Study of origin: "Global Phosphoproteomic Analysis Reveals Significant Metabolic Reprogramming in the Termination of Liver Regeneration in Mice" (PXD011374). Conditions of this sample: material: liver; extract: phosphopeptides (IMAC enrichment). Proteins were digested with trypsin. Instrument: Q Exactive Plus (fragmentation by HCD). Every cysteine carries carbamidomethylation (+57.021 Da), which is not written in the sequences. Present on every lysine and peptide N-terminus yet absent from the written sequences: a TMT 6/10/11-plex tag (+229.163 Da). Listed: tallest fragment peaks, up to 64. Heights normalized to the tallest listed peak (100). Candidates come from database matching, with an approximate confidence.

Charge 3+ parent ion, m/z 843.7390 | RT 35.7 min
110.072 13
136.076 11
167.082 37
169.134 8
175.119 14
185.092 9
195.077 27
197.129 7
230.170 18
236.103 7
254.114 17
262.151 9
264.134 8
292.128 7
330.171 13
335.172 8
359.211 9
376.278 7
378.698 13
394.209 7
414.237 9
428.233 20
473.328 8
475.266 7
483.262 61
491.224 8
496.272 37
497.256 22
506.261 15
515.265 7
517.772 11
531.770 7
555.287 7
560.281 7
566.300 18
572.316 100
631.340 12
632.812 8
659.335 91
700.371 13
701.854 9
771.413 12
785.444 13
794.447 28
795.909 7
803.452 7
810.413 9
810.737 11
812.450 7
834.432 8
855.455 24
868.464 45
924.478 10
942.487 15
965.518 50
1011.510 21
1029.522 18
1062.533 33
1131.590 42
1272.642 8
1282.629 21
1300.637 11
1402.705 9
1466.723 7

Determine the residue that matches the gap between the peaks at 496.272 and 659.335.
The step is 163.063; tyrosine (Y) has residue mass 163.063 and matches it.

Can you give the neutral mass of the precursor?
A neutral mass of 2528.195 Da follows from (m/z − 1.00728) × 3.

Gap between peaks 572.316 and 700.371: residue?
Here the gap is 128.055, a match for glutamine (Q) with its residue mass of 128.059.

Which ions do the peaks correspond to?
y1 at 175.119, y2 at 262.151, y5 at 475.266, y6 at 572.316, y7 at 700.371, y8 at 771.413, y9 at 868.464, y10 at 965.518, y10^2 at 483.262, b1 at 359.211, b2 at 496.272, b3 at 659.335, b3^2 at 330.171, b4^2 at 378.698, b5 at 855.455, b5^2 at 428.233, b6 at 942.487, b7 at 1029.522, b7^2 at 515.265, b10 at 1300.637, y6-NH3 at 555.287, y11-H3PO4^2 at 517.772, y12-H3PO4 at 1131.590, y12-H3PO4^2 at 566.300, y15-H3PO4 at 1402.705, y15-H3PO4^2 at 701.854, b6-H2O at 924.478, b7-H2O at 1011.510, b7-H2O^2 at 506.261, b10-H2O at 1282.629, b12-H3PO4 at 1466.723, a3 at 631.340, a10 at 1272.642, int(SP-H2O) at 167.082, int(PV-CO) at 169.134, int(SP) at 185.092, int(PV) at 197.129, int(PPAQ) at 394.209, H immonium at 110.072, Y immonium at 136.076, tag ion at 230.170

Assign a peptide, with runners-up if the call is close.
* EHYPVSSPSSPS(+79.97)PPAQPGGVSR: 99%

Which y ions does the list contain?
y1, y2, y5, y6, y7, y8, y9 and y10.

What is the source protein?
Ankyrin repeat domain-containing protein 17 (Ankrd17, Q99NH0), residues 2032 to 2053.

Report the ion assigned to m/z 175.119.
The peak at m/z 175.119 belongs to y1, i.e. the last residue (R), charge 1+.

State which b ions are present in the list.
b1, b2, b3, b4, b5, b6, b7 and b10.